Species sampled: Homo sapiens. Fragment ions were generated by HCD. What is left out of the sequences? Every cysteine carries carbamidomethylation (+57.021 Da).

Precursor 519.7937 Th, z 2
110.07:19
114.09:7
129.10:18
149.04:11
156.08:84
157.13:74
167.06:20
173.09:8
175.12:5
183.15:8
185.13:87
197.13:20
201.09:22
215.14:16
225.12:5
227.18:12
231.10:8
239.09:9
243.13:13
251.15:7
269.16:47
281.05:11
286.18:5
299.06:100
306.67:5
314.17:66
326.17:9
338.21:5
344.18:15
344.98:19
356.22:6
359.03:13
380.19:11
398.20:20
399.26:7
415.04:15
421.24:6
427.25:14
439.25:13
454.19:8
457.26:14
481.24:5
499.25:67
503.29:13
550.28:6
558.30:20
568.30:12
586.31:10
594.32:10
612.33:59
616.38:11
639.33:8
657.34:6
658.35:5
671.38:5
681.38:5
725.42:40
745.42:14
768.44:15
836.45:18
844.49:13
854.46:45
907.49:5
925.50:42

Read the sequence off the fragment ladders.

Precursor at m/z 519.7937 and 2+, hence neutral mass 1037.573 Da.

From a start of water plus a proton (19.018), the y ions read from the C-terminal end:
y1 156.08: +137.06 = H
y2 269.16: +113.08 = L/I
y3 398.20: +129.04 = E
y4 499.25: +101.05 = T
y5 612.33: +113.08 = L/I
y6 725.42: +113.09 = L/I
y7 854.46: +129.04 = E
y8 925.50: +71.04 = A
Subtracting the last y ion from MH+: 113.08 = L/I

b ions: N-terminus first, starting mass one proton (1.007):
b2 185.13: +184.12 = possibly A + L/I (order not shown)
b3 314.17: +129.04 = E
b4 427.25: +113.08 = L/I

Result: IAELLTELH, 1037.576 Da (calculated). Telling L from I takes more than these masses.

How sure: secure
Annotated peaks:
* 110.07 = immonium H
* 156.08 = y1
* 157.13 = a2
* 173.09 = internal AE-CO
* 185.13 = b2
* 197.13 = internal LT-H2O
* 201.09 = internal AE
* 215.14 = internal LT
* 225.12 = internal EL-H2O
* 227.18 = internal LL
* 231.10 = internal TE
* 243.13 = internal EL
* 251.15 = y2-H2O
* 269.16 = y2
* 286.18 = a3
* 306.67 = y5^2
* 314.17 = b3
* 326.17 = internal LTE-H2O
* 338.21 = internal ELL-H2O
* 344.18 = internal LTE
* 356.22 = internal ELL
* 380.19 = y3-H2O
* 398.20 = y3
* 399.26 = a4
* 427.25 = b4
* 457.26 = internal ELLT
* 481.24 = y4-H2O
* 499.25 = y4
* 594.32 = y5-H2O
* 612.33 = y5
* 725.42 = y6
* 836.45 = y7-H2O
* 854.46 = y7
* 907.49 = y8-H2O
* 925.50 = y8